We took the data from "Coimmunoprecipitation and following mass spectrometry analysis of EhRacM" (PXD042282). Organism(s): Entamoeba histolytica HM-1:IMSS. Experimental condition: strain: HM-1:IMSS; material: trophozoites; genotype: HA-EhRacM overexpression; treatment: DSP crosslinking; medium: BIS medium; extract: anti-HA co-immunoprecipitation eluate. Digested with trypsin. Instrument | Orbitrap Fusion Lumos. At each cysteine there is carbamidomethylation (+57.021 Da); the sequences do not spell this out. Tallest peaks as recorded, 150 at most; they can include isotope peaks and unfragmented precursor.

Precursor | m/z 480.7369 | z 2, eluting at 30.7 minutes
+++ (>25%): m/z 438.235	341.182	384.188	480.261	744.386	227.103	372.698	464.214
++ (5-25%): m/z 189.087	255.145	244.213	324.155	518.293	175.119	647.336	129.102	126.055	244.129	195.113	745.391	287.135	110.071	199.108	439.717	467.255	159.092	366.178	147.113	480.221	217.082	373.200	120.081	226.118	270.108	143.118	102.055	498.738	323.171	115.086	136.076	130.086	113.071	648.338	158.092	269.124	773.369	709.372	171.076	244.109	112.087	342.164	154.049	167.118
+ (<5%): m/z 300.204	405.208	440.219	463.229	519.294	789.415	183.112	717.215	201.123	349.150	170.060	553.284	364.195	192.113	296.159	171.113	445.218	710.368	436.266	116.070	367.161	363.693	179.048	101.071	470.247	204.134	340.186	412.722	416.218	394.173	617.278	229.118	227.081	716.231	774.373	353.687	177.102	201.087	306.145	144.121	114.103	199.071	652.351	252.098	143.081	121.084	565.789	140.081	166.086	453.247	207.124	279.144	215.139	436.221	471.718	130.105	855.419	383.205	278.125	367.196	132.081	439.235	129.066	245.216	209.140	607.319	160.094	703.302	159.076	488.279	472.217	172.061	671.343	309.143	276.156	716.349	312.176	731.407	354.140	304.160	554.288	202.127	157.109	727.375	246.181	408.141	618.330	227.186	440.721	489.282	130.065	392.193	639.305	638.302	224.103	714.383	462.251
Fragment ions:
175.119: y1 +R
304.160: y2 +E
405.208: y3 +T
518.293: y4 +L
647.336: y5 +E
744.386: y6 +P
372.698: y6^2+
217.082: b2 +SE
157.109: y1-H2O
158.092: y1-NH3
287.135: y2-NH3
363.693: y6-H2O^2+
855.419: y7-H2O
199.071: b2-H2O
639.305: b6-H2O
189.087: a2
102.055: Imm-E
112.087: Imm-R-NH3
373.200: y6^2+ isotope
519.294: y4 isotope
648.338: y5 isotope
745.391: y6 isotope
Candidate: SEPELTER (almost certain)
Modified residues: none
Elemental formula: C39H65N11O17
Calculated monoisotopic mass: 959.4560 Da
Mass error: +3.4 ppm
Share of listed intensity explained: 21%
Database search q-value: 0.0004
Protein: Lysine--tRNA ligase (EHI_047810, C4M7X2)
Measured neutral mass: 959.459 Da
Order not shown by the fragments: S1-E2